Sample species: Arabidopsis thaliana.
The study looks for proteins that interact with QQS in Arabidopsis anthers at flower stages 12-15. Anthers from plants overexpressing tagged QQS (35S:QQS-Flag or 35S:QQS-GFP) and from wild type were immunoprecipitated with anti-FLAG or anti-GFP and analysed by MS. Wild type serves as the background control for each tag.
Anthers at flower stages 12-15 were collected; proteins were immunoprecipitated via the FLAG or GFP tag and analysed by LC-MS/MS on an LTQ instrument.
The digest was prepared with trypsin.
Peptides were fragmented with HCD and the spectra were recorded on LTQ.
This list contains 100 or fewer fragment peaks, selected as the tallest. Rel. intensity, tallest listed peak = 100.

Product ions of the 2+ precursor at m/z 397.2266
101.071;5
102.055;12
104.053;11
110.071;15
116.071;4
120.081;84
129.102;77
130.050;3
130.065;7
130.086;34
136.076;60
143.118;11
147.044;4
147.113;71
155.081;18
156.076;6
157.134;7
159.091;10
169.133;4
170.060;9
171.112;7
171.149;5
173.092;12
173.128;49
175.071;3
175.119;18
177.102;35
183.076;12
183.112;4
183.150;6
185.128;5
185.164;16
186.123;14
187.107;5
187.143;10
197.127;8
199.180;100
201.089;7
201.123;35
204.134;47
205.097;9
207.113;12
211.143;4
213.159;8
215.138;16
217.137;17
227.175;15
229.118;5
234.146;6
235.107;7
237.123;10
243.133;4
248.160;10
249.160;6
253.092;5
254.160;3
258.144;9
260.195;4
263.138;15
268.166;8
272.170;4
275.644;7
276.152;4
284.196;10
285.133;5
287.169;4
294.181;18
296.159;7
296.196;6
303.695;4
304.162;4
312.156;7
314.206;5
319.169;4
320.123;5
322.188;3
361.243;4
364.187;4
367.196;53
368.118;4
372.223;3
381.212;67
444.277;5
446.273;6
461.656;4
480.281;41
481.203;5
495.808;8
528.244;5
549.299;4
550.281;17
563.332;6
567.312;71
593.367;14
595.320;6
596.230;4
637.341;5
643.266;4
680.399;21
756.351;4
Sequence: EALVSFK
Confidence: 0.98
Could also be: none in contention
Mods: none
Molecular formula: C37H60N8O11
Calculated mass: 792.4382 Da
Precursor error: +0.6 ppm
Matched intensity: 31%
Measured neutral mass: 792.439 Da
Stretches of unproven order: E1-A2
Peak assignments:
102.055 → a1
120.081 → imm(F)
129.102 → y1-H2O
130.086 → y1-NH3
147.113 → y1
173.092 → a2
183.076 → b2-H2O
201.089 → b2
284.196 → ALV internal
294.181 → y2
296.159 → b3-H2O
364.187 → y3-NH3
381.212 → y3
480.281 → y4
593.367 → y5